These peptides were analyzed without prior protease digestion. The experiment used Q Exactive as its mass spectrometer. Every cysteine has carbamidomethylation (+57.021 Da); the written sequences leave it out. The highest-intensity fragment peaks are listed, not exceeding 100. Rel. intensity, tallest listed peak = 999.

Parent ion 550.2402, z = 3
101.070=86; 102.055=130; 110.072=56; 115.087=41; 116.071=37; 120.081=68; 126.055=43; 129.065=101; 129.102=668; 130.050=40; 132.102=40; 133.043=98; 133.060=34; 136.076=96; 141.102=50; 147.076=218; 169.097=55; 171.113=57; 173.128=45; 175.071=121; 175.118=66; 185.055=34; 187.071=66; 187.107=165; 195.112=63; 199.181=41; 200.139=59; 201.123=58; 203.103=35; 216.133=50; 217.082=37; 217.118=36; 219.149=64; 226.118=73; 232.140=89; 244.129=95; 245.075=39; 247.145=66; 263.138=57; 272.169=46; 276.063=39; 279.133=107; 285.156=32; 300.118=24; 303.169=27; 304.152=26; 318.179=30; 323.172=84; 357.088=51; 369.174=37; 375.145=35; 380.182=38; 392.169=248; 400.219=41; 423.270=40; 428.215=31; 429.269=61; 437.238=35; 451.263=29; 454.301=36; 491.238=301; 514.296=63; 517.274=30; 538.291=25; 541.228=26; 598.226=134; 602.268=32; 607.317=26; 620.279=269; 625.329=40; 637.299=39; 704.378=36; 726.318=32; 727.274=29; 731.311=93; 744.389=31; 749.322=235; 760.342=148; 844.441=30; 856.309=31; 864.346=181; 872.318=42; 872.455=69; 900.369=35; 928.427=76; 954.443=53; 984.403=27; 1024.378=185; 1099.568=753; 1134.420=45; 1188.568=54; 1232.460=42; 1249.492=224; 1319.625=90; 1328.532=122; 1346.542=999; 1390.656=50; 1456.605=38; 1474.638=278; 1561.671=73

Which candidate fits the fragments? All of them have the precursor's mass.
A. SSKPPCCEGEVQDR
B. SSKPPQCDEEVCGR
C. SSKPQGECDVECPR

Choice B, SSKPPQCDEEVCGR.

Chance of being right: 99%
Fragment assignments: 1346.542 (y11), 491.238 (y4), 1474.638 (y12), 620.279 (y5), 392.169 (y3), 749.322 (y6), 1249.492 (y10), 147.076 (a2), 1024.378 (y8), 864.346 (y7), 598.226 (internal-PPQCD), 102.055 (imm(E)), 1328.532 (y11-H2O), 175.071 (b2), 133.043 (imm(C(cam))), 731.311 (y6-H2O), 232.140 (y2), 101.070 (imm(Q)), 323.172 (internal-PPQ), 226.118 (internal-PQ), 1561.671 (y13), 175.118 (y1), 195.112 (internal-PP), 216.133 (internal-SK), 1134.420 (y9-H2O), 1232.460 (y10-NH3), 400.219 (b4), 625.329 (b6), 276.063 (internal-CD), 245.075 (internal-DE), 217.082 (internal-DE-CO), 375.145 (y3-NH3), 285.156 (b3-H2O), 602.268 (y5-H2O), 451.263 (internal-KPPQ), 727.274 (internal-PPQCDE), 303.169 (b3), 607.317 (b6-H2O)